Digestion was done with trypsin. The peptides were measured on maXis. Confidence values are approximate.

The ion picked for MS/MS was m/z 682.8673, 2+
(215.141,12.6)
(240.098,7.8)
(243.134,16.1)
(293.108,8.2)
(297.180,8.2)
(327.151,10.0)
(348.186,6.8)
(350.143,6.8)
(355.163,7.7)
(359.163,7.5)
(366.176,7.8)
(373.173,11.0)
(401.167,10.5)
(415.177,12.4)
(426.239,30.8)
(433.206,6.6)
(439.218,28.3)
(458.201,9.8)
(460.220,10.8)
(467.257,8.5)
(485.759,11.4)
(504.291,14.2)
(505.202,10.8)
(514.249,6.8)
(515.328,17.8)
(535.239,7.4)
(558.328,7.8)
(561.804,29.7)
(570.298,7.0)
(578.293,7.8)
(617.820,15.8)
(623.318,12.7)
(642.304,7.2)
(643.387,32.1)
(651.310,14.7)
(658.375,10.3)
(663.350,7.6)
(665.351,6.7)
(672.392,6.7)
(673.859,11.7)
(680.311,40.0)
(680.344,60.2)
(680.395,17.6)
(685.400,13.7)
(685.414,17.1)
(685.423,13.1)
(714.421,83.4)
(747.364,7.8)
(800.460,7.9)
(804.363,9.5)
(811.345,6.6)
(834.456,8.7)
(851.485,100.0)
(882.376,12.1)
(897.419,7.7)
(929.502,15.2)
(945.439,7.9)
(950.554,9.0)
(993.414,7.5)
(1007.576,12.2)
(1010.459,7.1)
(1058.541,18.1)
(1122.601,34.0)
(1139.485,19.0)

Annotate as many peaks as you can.
515.328 = y4, 643.387 = y5 +Q, 714.421 = y6 +A, 851.485 = y7 +H, 950.554 = y8 +V, 1007.576 = y9 +G, 504.291 = y9(2+), 1122.601 = y10 +D, 561.804 = y10(2+), 243.134 = b2 +IE, 415.177 = b4 +DG, 514.249 = b5 +V, 651.310 = b6 +H, 834.456 = y7-NH3, 617.820 = y11-NH3(2+), 215.141 = a2, 623.318 = a6, 673.859 = p-H2O(2+), 401.167 = int EDGV

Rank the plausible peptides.
IEDGVHAQNLIR
Confidence in the match: 99%